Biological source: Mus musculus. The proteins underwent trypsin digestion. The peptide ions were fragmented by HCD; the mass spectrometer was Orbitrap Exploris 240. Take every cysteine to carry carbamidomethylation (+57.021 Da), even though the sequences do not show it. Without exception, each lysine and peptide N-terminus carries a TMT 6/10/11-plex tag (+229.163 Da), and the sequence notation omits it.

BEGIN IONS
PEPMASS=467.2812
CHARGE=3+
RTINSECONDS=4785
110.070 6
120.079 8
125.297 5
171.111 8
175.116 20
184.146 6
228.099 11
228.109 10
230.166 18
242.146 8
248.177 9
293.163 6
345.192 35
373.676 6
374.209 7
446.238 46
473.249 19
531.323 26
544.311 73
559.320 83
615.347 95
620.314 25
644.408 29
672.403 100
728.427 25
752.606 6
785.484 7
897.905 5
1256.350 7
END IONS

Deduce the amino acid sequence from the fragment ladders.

The precursor, m/z 467.2812 with charge state 3+, has neutral mass 1398.822 Da.

y ions: C-terminus first, starting mass water plus a proton (19.018):
y1 175.116: +156.098 = R
y3 374.209: +199.093 = tentatively A + Q, order unknown
y5 544.311: +170.102 = tentatively A + V, or G + L/I, order unknown
y6 615.347: +71.036 = A
y7 728.427: +113.080 = L/I
Subtract the last y ion from the whole peptide (MH+): 671.40 = a stretch that the mass alone does not identify

b ladder, read from the N-terminal end, beginning with a proton (1.007):
b1 345.192: +344.185 = tentatively D, after taking off the terminal +229.16
b2 446.238: +101.046 = T
b3 559.320: +113.082 = L/I
b4 672.403: +113.083 = L/I
b5 785.484: +113.081 = L/I

These steps get as far as {344.185}TLLLA{170.102}{199.093}R, leaving the gaps open. Read L as L or I.

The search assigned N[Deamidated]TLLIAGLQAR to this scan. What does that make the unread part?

344.185: [TMT6plex]-N[Deamidated], 344.190 by calculation
170.102: GL, 170.106 by calculation
199.093: QA, 199.096 by calculation
The peptide's calculated mass is 1398.840 Da.

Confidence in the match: very strong, 99%
Fragment assignments: 171.111 is int GL | 175.116 is y1 | 230.166 is intact tag | 242.146 is int LQ | 345.192 is b1 | 374.209 is y3 | 446.238 is b2 | 531.323 is a3 | 544.311 is y5 | 559.320 is b3 | 615.347 is y6 | 644.408 is a4 | 672.403 is b4 | 728.427 is y7 | 785.484 is b5